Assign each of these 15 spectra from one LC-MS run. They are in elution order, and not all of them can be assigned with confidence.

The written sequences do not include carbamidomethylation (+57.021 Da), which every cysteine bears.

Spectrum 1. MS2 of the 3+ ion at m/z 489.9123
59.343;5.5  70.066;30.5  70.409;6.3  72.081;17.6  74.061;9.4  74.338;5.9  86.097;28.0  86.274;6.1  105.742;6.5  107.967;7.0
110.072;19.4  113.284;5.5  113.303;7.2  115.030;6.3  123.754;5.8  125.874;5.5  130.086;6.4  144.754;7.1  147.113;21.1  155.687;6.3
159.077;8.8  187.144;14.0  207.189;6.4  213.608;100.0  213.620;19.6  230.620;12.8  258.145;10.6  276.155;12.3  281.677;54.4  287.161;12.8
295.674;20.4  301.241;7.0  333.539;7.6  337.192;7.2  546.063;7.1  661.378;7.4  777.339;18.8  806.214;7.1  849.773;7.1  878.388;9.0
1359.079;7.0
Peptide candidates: {"HKNPLTGEWEEK": "good"}
Calculated mass: 1466.7154 Da; Precursor mass error: -0.2 ppm; Protein: Calnexin (CNE1, J9VLH0); Organism: Cryptococcus neoformans
Assigned peaks: 70.066: immonium P | 86.097: immonium L/I | 147.113: y1 | 295.674: b5(2+) | 110.072: immonium H | 777.339: y6 | 230.620: b4-NH3(2+) | 287.161: b5-NH3(2+) | 276.155: y2 | 258.145: y2-H2O | 74.061: y1(2+) | 878.388: y7 | 337.192: b6-H2O(2+) | 130.086: y1-NH3

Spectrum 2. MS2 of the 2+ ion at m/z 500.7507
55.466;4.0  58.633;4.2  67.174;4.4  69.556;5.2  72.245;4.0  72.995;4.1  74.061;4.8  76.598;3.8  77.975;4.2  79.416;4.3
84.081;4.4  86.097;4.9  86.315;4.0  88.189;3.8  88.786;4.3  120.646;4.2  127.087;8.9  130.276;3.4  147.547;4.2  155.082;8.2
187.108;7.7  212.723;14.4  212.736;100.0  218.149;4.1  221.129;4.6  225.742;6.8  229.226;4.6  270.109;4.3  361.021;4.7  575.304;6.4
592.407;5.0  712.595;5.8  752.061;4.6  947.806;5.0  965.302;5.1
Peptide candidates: {"GPDGVLEDAK": "good"}
Calculated mass: 999.4873 Da; Precursor mass error: -0.4 ppm; Protein: Actin-related protein 2/3 complex subunit 5 (CNAG_00318, J9VEK8); Organism: Cryptococcus neoformans
Assigned peaks: 127.087: a2 | 155.082: b2 | 575.304: y5 | 86.097: immonium L/I | 84.081: immonium K-NH3 | 270.109: b3 | 218.149: y2

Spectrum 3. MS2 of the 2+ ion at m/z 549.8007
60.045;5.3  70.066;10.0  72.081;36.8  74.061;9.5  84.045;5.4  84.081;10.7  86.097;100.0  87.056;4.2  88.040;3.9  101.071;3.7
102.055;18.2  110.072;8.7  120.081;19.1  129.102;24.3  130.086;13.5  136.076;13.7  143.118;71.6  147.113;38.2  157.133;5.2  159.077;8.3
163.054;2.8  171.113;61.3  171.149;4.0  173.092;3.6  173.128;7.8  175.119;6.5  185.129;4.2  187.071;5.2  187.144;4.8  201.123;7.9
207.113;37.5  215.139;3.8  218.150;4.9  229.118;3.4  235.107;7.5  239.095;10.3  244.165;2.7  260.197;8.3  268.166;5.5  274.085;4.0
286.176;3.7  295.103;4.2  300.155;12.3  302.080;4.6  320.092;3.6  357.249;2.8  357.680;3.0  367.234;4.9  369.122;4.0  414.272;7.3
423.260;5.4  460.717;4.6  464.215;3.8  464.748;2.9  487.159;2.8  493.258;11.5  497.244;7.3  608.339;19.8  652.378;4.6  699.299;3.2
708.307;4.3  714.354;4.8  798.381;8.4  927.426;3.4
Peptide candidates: {"IGEFTHGPLK": "firm"}
Calculated mass: 1097.5869 Da; Precursor mass error: -0.1 ppm; Protein: phosphoglucomutase (alpha-D-glucose-1,6-bisphosphate-dependent) (CNAG_06313, J9W313); Organism: Cryptococcus neoformans
Assigned peaks: 86.097: immonium L/I | 143.118: a2 | 171.113: b2 | 147.113: y1 | 129.102: y1-H2O | 120.081: immonium F | 102.055: immonium E | 130.086: y1-NH3 | 300.155: b3 | 493.258: y9(2+) | 84.081: immonium K-NH3 | 70.066: immonium P | 74.061: immonium T | 110.072: immonium H | 260.197: y2 | 159.077: internal GE-CO | 414.272: y4 | 268.166: internal GPL | 84.045: immonium E-H2O | 187.071: internal GE | 652.378: y6 | 464.748: y8(2+) | 357.249: y3

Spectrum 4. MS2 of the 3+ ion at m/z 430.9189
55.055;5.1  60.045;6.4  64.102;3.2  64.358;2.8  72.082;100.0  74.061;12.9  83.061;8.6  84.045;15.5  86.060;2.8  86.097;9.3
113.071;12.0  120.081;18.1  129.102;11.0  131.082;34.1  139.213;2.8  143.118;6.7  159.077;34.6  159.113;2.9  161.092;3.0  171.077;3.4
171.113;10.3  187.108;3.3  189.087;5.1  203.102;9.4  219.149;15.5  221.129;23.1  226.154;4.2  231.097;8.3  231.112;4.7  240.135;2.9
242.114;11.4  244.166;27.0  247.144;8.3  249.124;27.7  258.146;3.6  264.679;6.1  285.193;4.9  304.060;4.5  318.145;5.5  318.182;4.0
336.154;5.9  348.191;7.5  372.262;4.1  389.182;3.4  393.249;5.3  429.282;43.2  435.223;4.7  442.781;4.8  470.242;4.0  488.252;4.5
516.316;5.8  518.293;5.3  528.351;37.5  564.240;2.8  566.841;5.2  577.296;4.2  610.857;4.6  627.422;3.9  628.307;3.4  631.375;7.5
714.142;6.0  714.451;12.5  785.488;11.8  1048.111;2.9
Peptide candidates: {"ASTFVASVVGKPK": "firm"}
Calculated mass: 1289.7343 Da; Precursor mass error: +0.4 ppm; Protein: malate dehydrogenase (CNAG_03266, J9VPV1); Organism: Cryptococcus neoformans
Assigned peaks: 72.082: immonium V | 429.282: y4 | 528.351: y5 | 159.077: b2 | 131.082: a2 | 249.124: internal TF | 244.166: y2 | 221.129: internal TF-CO | 120.081: immonium F | 219.149: internal FV-CO | 74.061: y1(2+) | 714.451: y7 | 785.488: y8 | 242.114: b3-H2O | 129.102: y1-H2O | 171.113: internal VA | 247.144: internal FV | 348.191: internal TFV | 143.118: internal VA-CO | 60.045: immonium S | 264.679: y5(2+) | 336.154: internal STF | 516.316: y10(2+) | 318.145: internal STF-H2O | 393.249: y8(2+) | 566.841: y11(2+) | 189.087: internal ST | 285.193: internal VGK | 442.781: y9(2+) | 231.112: internal TF-H2O | 435.223: internal STFV | 488.252: b5-H2O | 226.154: y2-H2O | 577.296: b6 | 372.262: y3 | 318.182: internal FVA | 627.422: y6 | 258.146: internal VAS | 389.182: b4-H2O | 171.077: internal ST-H2O | 187.108: internal SV | 161.092: internal ST-CO | 159.113: internal SV-CO | 240.135: internal VAS-H2O

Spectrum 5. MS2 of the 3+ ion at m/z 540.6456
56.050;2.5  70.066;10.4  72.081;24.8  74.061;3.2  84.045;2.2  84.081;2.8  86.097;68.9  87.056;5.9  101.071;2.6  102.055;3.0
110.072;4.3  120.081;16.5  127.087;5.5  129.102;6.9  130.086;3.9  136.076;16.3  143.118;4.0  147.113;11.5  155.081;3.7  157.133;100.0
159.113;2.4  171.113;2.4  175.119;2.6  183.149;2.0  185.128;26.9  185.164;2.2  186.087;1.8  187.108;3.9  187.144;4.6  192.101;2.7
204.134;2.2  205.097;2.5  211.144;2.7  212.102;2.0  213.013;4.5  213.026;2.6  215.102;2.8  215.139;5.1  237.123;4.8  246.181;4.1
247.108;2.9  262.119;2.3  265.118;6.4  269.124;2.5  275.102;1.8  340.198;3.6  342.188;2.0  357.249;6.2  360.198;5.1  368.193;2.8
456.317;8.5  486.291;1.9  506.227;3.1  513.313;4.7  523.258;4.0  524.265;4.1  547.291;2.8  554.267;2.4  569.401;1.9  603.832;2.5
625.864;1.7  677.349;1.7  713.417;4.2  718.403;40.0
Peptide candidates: {"AIGQRPDAGGQLPLVK": "good"}
Calculated mass: 1618.9155 Da; Precursor mass error: -0.3 ppm; Protein: Alpha-mannosidase (CNAG_00696, J9VMA8); Organism: Cryptococcus neoformans
Assigned peaks: 157.133: a2 | 86.097: immonium L/I | 718.403: y14(2+) | 185.128: b2 | 72.081: immonium V | 147.113: y1 | 70.066: immonium P | 456.317: y4 | 129.102: y1-H2O | 246.181: y2 | 143.118: internal IG-CO | 130.086: y1-NH3 | 74.061: y1(2+) | 84.081: immonium K-NH3 | 211.144: internal LP | 101.071: immonium Q | 171.113: internal IG | 84.045: immonium Q-NH3 | 342.188: internal GQR | 183.149: internal LP-CO | 569.401: y5 | 186.087: internal GQ | 625.864: y12(2+)

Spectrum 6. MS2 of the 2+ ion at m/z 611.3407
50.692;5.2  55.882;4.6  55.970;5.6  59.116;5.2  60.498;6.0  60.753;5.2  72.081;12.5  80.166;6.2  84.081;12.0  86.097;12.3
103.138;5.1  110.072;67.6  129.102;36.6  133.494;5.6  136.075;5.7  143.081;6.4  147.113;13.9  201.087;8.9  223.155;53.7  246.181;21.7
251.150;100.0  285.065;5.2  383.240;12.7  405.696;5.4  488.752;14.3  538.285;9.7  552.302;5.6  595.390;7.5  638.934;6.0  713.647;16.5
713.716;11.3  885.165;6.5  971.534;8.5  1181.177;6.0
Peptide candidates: {"HLGGFDIVHVK": "firm"}
Calculated mass: 1220.6666 Da; Precursor mass error: +0.2 ppm; Protein: 40S ribosomal protein S4 (CNAG_00640, J9VF99); Organism: Cryptococcus neoformans
Assigned peaks: 251.150: b2 | 110.072: immonium H | 223.155: a2 | 129.102: y1-H2O | 246.181: y2 | 488.752: b9(2+) | 147.113: y1 | 383.240: y3 | 72.081: immonium V | 86.097: immonium L/I | 84.081: immonium K-NH3 | 538.285: b10(2+) | 971.534: y9 | 595.390: y5

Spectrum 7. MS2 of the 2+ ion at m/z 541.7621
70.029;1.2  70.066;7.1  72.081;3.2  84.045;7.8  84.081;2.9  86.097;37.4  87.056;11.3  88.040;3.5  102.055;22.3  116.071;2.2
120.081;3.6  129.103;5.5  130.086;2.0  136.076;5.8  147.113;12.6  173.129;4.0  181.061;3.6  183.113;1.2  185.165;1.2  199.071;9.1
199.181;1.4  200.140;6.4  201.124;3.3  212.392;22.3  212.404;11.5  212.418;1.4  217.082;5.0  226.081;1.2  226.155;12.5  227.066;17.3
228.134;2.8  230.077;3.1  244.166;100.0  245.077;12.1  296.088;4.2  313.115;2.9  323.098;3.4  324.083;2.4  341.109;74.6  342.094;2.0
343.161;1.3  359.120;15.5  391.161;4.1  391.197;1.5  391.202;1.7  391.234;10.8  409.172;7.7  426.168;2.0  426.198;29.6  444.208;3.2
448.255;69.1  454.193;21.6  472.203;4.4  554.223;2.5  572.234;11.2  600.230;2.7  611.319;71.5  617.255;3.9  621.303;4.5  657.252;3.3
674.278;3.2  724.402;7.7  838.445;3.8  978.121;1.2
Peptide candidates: {"EDNLYGFPK": "firm"}
Calculated mass: 1081.5080 Da; Precursor mass error: +1.5 ppm; Protein: Guanine nucleotide-binding protein subunit beta-like protein (CNAG_05465, J9W3X8); Organism: Cryptococcus neoformans
Assigned peaks: 244.166: y2 | 341.109: b3-H2O | 611.319: y5 | 448.255: y4 | 86.097: immonium L/I | 102.055: a1 | 454.193: b4-H2O | 227.066: b2-H2O | 359.120: b3 | 147.113: y1 | 226.155: y2-H2O | 245.077: b2 | 87.056: immonium N | 391.234: y3 | 84.045: immonium E-H2O | 724.402: y6 | 70.066: immonium P | 200.140: internal NL-CO | 136.076: immonium Y | 129.103: y1-H2O | 217.082: a2 | 472.203: b4 | 617.255: b5-H2O | 838.445: y7 | 120.081: immonium F | 88.040: immonium D | 444.208: a4 | 674.278: b6-H2O | 230.077: internal DN | 84.081: immonium K-NH3 | 228.134: internal NL | 342.094: b3-NH3 | 130.086: y1-NH3 | 391.197: internal NLY | 343.161: internal DNL

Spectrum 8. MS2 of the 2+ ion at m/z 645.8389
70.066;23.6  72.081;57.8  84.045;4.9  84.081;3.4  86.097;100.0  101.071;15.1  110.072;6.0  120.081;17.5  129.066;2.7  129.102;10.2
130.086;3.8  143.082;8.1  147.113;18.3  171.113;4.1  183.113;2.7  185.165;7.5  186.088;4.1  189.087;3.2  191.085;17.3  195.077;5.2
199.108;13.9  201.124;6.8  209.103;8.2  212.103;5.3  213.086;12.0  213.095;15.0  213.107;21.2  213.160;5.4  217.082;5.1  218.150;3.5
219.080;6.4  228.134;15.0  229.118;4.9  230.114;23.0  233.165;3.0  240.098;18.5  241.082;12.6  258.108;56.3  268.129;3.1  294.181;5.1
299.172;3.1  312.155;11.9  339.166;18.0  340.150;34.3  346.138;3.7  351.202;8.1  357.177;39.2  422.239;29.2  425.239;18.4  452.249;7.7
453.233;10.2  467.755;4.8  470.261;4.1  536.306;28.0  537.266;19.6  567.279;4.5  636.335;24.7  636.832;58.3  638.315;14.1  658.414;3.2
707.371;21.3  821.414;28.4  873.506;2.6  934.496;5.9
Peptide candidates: {"QEVINAVDAGFK": "firm"}
Calculated mass: 1289.6616 Da; Precursor mass error: +1.3 ppm; Protein: Glutamate synthase [NADH] (CNAG_04862, J9VXJ9); Organism: Cryptococcus neoformans
Assigned peaks: 86.097: immonium L/I | 636.832: parent-H2O(2+) | 72.081: immonium V | 258.108: b2 | 357.177: b3 | 340.150: b3-NH3 | 422.239: y4 | 821.414: y8 | 636.335: y6 | 230.114: a2 | 707.371: y7 | 537.266: y5 | 240.098: b2-H2O | 147.113: y1 | 339.166: b3-H2O | 120.081: immonium F | 101.071: a1 | 228.134: internal IN | 638.315: b6-NH3 | 241.082: b2-NH3 | 129.102: y1-H2O | 453.233: b4-NH3 | 351.202: y3 | 452.249: b4-H2O | 185.165: internal VI-CO | 201.124: internal EV-CO | 934.496: y9 | 213.160: internal VI | 294.181: y2 | 84.045: immonium E-H2O | 229.118: internal EV | 467.755: y9(2+) | 567.279: b5-NH3 | 171.113: internal AV | 186.088: internal NA | 470.261: b4 | 130.086: y1-NH3 | 84.081: immonium K-NH3 | 299.172: internal INA | 129.066: internal AG

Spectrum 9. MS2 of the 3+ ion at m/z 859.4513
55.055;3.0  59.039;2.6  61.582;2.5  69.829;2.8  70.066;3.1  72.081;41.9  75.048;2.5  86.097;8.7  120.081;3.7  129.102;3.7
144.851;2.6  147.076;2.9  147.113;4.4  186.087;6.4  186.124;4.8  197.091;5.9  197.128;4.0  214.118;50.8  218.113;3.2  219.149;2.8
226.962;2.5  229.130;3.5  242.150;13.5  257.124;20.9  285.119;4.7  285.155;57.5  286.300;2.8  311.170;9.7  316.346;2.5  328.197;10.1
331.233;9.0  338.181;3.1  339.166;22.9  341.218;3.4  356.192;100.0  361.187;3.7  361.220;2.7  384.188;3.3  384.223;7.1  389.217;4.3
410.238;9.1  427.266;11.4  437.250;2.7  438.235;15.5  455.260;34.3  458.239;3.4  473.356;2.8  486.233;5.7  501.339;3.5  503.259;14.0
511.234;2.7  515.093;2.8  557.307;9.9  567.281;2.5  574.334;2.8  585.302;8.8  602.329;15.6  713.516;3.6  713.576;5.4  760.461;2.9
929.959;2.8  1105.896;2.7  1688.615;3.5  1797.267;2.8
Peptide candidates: {"VNAAVFPACQGGPHNNTIAGVAVALK": "good"}
Calculated mass: 2575.3329 Da; Precursor mass error: -0.3 ppm; Protein: Serine hydroxymethyltransferase (CNAG_04601, J9VY95); Organism: Cryptococcus neoformans
Assigned peaks: 356.192: b4 | 285.155: b3 | 214.118: b2 | 72.081: immonium V | 455.260: b5 | 339.166: b4-NH3 | 257.124: internal NAA | 602.329: b6 | 438.235: b5-NH3 | 242.150: internal AAV | 427.266: a5 | 328.197: a4 | 331.233: y3 | 585.302: b6-NH3 | 86.097: immonium L/I | 186.087: internal NA | 197.091: b2-NH3 | 186.124: a2 | 147.113: y1 | 389.217: internal AAVF | 129.102: y1-H2O | 120.081: immonium F | 501.339: y5 | 341.218: internal IAGV | 338.181: b4-H2O | 70.066: immonium P | 574.334: a6 | 437.250: b5-H2O

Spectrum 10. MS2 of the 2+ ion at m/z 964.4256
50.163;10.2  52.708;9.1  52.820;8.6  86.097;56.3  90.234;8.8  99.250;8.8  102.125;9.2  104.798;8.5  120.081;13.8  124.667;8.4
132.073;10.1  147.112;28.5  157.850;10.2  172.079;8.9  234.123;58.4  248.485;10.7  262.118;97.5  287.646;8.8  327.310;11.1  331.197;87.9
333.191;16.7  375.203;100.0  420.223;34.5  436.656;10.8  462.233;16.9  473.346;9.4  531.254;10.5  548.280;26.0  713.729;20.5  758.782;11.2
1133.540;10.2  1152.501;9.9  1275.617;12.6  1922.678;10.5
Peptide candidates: {"NFLSGCSEDVDGVQSWK": "good"}
Calculated mass: 1926.8418 Da; Precursor mass error: -2.7 ppm; Protein: Acetyl-CoA carboxylase/biotin carboxylase (CNAG_05759, J9VTZ1); Organism: Cryptococcus neoformans
Assigned peaks: 375.203: b3 | 262.118: b2 | 234.123: a2 | 86.097: immonium L/I | 420.223: y3 | 147.112: y1 | 548.280: y4 | 462.233: b4 | 333.191: y2 | 120.081: immonium F | 531.254: y4-NH3

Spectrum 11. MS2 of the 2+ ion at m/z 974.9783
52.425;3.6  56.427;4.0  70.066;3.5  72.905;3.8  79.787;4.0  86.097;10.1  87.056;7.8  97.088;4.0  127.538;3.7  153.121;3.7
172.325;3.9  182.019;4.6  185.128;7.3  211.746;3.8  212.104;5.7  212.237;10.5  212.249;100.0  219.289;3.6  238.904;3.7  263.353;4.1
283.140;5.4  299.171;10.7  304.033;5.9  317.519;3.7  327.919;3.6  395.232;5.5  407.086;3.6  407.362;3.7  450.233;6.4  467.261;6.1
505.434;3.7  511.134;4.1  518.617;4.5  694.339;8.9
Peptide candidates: {"IANPAFFEDLHPSDFTK": "good"}
Calculated mass: 1947.9367 Da; Precursor mass error: +2.8 ppm; Protein: Calnexin (CNE1, J9VLH0); Organism: Cryptococcus neoformans
Assigned peaks: 299.171: b3 | 86.097: immonium L/I | 694.339: y6 | 87.056: immonium N | 185.128: b2 | 450.233: b5-NH3 | 467.261: b5 | 395.232: y3 | 283.140: internal ANP | 70.066: immonium P

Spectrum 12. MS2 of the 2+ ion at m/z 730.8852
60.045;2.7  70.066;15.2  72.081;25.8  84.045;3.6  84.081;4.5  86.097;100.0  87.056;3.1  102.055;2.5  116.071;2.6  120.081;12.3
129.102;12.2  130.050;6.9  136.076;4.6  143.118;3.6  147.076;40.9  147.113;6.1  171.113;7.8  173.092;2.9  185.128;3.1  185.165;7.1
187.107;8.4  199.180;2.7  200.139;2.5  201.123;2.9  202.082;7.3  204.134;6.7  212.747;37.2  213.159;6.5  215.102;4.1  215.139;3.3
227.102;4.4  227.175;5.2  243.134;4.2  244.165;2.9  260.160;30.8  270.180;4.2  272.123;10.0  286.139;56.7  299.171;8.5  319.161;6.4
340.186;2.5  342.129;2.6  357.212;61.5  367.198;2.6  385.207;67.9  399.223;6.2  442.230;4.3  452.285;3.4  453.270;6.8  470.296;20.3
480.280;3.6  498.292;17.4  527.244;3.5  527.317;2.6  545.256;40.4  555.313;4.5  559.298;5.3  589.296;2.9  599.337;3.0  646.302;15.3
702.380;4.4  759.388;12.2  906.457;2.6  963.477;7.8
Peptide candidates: {"LGDVIGFITPEDGK": "firm"}
Calculated mass: 1459.7559 Da; Precursor mass error: -0.0 ppm; Protein: assimilatory sulfite reductase (NADPH) (CNAG_05070, J9VNZ3); Organism: Cryptococcus neoformans
Assigned peaks: 86.097: immonium L/I | 385.207: b4 | 357.212: a4 | 286.139: b3 | 545.256: y5 | 72.081: immonium V | 470.296: a5 | 498.292: b5 | 646.302: y6 | 70.066: immonium P | 120.081: immonium F | 129.102: y1-H2O | 759.388: y7 | 272.123: internal GDV | 187.107: y2-NH3 | 171.113: b2 | 963.477: y9 | 185.165: internal VI-CO | 204.134: y2 | 213.159: internal VI | 319.161: y3 | 147.113: y1 | 84.081: immonium K-NH3 | 555.313: b6 | 227.102: internal PE | 702.380: b7 | 270.180: internal VIG | 215.102: internal DV | 480.280: b5-H2O | 143.118: a2 | 84.045: immonium E-H2O | 527.244: y5-H2O | 215.139: internal IT | 527.317: a6 | 906.457: y8 | 342.129: internal PED | 367.198: b4-H2O | 102.055: immonium E

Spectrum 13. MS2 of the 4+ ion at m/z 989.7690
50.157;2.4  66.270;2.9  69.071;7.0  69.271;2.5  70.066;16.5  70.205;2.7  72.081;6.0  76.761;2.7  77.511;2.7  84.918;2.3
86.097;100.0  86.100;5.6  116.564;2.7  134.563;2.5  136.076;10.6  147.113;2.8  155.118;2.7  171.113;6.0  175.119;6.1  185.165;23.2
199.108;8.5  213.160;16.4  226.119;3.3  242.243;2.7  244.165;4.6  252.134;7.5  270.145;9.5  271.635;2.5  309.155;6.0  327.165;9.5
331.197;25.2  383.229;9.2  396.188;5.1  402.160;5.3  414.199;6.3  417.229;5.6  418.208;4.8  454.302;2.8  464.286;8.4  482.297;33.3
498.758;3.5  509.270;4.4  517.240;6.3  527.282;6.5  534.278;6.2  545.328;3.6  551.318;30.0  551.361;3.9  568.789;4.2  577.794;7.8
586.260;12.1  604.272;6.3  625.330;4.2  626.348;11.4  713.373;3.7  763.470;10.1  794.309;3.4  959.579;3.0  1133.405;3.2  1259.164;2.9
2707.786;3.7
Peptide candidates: {"LVPTAPALPQGYASIPTQSLVPDVLSDASTKEEYLER": "tentative"}
Assigned peaks: 86.097: immonium L/I | 482.297: b5 | 551.318: internal PTAPAL | 185.165: a2 | 70.066: immonium P | 213.160: b2 | 626.348: internal PTQSLV | 136.076: immonium Y | 763.470: b8 | 270.145: internal PTA | 327.165: internal PTQ | 199.108: internal PT | 464.286: b5-H2O | 577.794: y9(2+) | 252.134: internal PTA-H2O | 527.282: internal PTQSL | 517.240: internal PQGYA | 414.199: internal PTQS | 604.272: internal PQGYAS | 534.278: y8(2+) | 175.119: y1 | 171.113: internal PT-CO | 309.155: internal PTQ-H2O | 72.081: immonium V | 568.789: y9-H2O(2+) | 226.119: internal PQ | 454.302: a5

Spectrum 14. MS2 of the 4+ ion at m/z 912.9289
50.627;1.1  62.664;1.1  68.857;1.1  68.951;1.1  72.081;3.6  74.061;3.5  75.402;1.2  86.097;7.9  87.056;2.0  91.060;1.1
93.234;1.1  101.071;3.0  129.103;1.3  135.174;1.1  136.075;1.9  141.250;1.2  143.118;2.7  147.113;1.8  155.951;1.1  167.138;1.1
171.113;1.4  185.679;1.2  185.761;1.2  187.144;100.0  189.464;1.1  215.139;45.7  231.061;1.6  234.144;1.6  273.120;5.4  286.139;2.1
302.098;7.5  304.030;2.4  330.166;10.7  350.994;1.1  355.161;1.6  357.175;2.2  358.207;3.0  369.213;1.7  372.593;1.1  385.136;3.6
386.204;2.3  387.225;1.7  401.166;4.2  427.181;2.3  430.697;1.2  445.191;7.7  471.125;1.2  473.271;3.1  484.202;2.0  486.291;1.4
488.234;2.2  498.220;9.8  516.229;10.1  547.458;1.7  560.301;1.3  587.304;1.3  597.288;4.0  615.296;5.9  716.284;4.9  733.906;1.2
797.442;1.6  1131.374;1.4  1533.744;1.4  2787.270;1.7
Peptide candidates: {"TLDDAVDAAVEAGLHFAVAAGNDNKDACNYSPAASK": "good"}
Calculated mass: 3647.6798 Da; Precursor mass error: +1.8 ppm; Protein: Cerevisin (CNAG_04625, J9W0L4); Organism: Cryptococcus neoformans
Assigned peaks: 187.144: a2 | 215.139: b2 | 330.166: b3 | 516.229: b5 | 498.220: b5-H2O | 86.097: immonium L/I | 445.191: b4 | 302.098: internal DDA | 615.296: b6 | 401.166: internal DDAV | 597.288: b6-H2O | 72.081: immonium V | 74.061: y1(2+) | 473.271: y5 | 358.207: y4-H2O | 143.118: internal AV-CO | 427.181: b4-H2O | 488.234: a5 | 357.175: internal AVDA | 286.139: internal DAV | 87.056: immonium N | 136.075: immonium Y | 147.113: y1 | 231.061: internal DD | 234.144: y2 | 171.113: internal AV | 560.301: y6 | 129.103: y1-H2O | 587.304: a6

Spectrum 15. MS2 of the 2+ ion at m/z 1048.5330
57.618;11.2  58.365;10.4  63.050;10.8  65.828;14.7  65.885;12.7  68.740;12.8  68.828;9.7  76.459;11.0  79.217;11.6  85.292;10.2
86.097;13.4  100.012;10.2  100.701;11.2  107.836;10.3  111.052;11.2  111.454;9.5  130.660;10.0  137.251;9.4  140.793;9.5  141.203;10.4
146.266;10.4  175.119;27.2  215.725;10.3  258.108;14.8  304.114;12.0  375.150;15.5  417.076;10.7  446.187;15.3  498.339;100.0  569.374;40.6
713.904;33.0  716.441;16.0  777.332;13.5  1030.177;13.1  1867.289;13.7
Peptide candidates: {"STDAASMLCAGITTFAPLIR": "good"}
Calculated mass: 2095.0442 Da; Precursor mass error: +3.5 ppm; Protein: alcohol dehydrogenase (NADP(+)) (CNAG_02903, J9VHW0); Organism: Cryptococcus neoformans
Assigned peaks: 498.339: y4 | 569.374: y5 | 175.119: y1 | 716.441: y6 | 375.150: b4 | 446.187: b5 | 258.108: internal DAA | 86.097: immonium L/I | 304.114: b3

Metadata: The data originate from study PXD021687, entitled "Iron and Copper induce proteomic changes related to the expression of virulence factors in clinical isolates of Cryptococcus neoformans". Organism of origin: Cryptococcus neoformans VNI. Cells were broken by bead beating in lysis buffer and the cytoplasmic extract was cleaned on a concentrator gel. Proteins were reduced, alkylated and digested in-gel with trypsin. Label-free nanoLC-MS/MS was run on an EASY-nLC1000 with a Q Exactive HF. Experimental condition: strain: clinical isolate 2807 (VNI); material: cytoplasmic protein extract of yeast cells; medium: minimal medium. The peptides come from proteins digested with trypsin. These spectra were measured on Q Exactive HF.